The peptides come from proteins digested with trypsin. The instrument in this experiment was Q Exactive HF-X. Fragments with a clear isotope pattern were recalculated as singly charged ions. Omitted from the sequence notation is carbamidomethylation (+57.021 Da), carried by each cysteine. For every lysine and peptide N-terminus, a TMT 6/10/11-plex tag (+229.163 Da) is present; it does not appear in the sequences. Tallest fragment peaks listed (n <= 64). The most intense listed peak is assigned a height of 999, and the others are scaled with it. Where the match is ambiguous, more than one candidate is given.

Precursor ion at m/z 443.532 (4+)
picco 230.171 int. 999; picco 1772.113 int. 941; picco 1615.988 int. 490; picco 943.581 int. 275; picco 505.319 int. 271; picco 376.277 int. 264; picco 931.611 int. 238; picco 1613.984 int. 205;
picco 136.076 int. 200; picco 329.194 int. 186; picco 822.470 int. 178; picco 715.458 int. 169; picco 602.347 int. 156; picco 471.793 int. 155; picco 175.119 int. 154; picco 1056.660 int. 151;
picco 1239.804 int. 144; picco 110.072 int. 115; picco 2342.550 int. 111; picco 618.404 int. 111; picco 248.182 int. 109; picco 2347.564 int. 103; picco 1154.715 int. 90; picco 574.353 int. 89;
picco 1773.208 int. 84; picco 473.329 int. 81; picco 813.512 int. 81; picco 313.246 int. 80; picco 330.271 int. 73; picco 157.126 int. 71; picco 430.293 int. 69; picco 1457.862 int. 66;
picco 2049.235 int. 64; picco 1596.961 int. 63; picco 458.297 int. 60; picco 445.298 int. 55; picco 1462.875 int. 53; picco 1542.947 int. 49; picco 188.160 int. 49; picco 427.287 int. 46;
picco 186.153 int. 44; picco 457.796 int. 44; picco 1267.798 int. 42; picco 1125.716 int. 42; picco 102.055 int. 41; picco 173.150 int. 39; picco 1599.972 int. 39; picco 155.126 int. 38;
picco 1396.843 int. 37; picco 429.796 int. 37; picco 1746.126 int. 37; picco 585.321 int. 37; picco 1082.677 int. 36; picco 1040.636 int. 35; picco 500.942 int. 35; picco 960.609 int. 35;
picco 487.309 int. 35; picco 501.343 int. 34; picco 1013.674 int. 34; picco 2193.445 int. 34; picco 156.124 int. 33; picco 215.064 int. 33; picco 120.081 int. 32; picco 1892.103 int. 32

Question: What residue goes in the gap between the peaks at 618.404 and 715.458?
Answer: The interval measures 97.054 and matches proline (P), residue mass 97.053.

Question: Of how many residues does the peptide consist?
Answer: It has 9 residues.

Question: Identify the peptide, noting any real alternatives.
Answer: RSEKPPLEK - high, 99%

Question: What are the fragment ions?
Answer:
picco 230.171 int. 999 intact tag; picco 1772.113 int. 941 ?; picco 1615.988 int. 490 ?; picco 943.581 int. 275 ?; picco 505.319 int. 271 y(2); picco 376.277 int. 264 y(1); picco 931.611 int. 238 ?; picco 1613.984 int. 205 ?;
picco 136.076 int. 200 ?; picco 329.194 int. 186 ?; picco 822.470 int. 178 ?; picco 715.458 int. 169 y(4); picco 602.347 int. 156 b(3); picco 471.793 int. 155 b(4)-NH3++; picco 175.119 int. 154 ?; picco 1056.660 int. 151 b(5);
picco 1239.804 int. 144 ?; picco 110.072 int. 115 ?; picco 2342.550 int. 111 ?; picco 618.404 int. 111 y(3); picco 248.182 int. 109 ?; picco 2347.564 int. 103 ?; picco 1154.715 int. 90 ?; picco 574.353 int. 89 a(3);
picco 1773.208 int. 84 ?; picco 473.329 int. 81 ?; picco 813.512 int. 81 ?; picco 313.246 int. 80 ?; picco 330.271 int. 73 ?; picco 157.126 int. 71 ?; picco 430.293 int. 69 ?; picco 1457.862 int. 66 ?;
picco 2049.235 int. 64 ?; picco 1596.961 int. 63 ?; picco 458.297 int. 60 ?; picco 445.298 int. 55 ?; picco 1462.875 int. 53 ?; picco 1542.947 int. 49 ?; picco 188.160 int. 49 ?; picco 427.287 int. 46 ?;
picco 186.153 int. 44 ?; picco 457.796 int. 44 ?; picco 1267.798 int. 42 ?; picco 1125.716 int. 42 ?; picco 102.055 int. 41 imm. E; picco 173.150 int. 39 ?; picco 1599.972 int. 39 ?; picco 155.126 int. 38 ?;
picco 1396.843 int. 37 ?; picco 429.796 int. 37 ?; picco 1746.126 int. 37 ?; picco 585.321 int. 37 b(3)-NH3; picco 1082.677 int. 36 ?; picco 1040.636 int. 35 ?; picco 500.942 int. 35 ?; picco 960.609 int. 35 ?;
picco 487.309 int. 35 y(2)-H2O; picco 501.343 int. 34 ?; picco 1013.674 int. 34 ?; picco 2193.445 int. 34 ?; picco 156.124 int. 33 ?; picco 215.064 int. 33 ?; picco 120.081 int. 32 ?; picco 1892.103 int. 32 ?

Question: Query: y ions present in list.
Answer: y1, y2, y3 and y4.